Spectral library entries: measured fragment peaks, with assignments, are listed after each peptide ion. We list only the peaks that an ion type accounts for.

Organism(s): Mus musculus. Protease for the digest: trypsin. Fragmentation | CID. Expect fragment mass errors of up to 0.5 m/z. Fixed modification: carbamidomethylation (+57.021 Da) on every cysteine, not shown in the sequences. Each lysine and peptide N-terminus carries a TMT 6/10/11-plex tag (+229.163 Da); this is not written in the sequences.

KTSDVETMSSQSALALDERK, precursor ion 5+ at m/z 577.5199
376.19: 880 = y1
537.43: 999 = y7++
610.44: 407 = b7++
665.61: 344 = y16+++
676.04: 388 = b8++
680.32: 376 = y10++
719.30: 401 = b9++
998.18: 825 = b15++
ID confidence: almost certain, 99%

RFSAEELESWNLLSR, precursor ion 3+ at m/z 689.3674
375.15: 113 = y3
410.74: 280 = b5++
475.33: 733 = b6++
488.37: 168 = y4
596.35: 999 = b8++
602.46: 248 = y5
639.87: 319 = b9++
674.37: 228 = b4-NH3
683.44: 741 = precursor-H2O+++
733.05: 166 = b10++
788.27: 275 = y6
790.01: 480 = b11++
846.52: 250 = b12++
875.43: 748 = y7
876.39: 122 = y7 M+1
946.50: 217 = b14++
949.51: 133 = b6
1004.58: 333 = y8
1246.50: 157 = y10
ID confidence: almost certain, 99%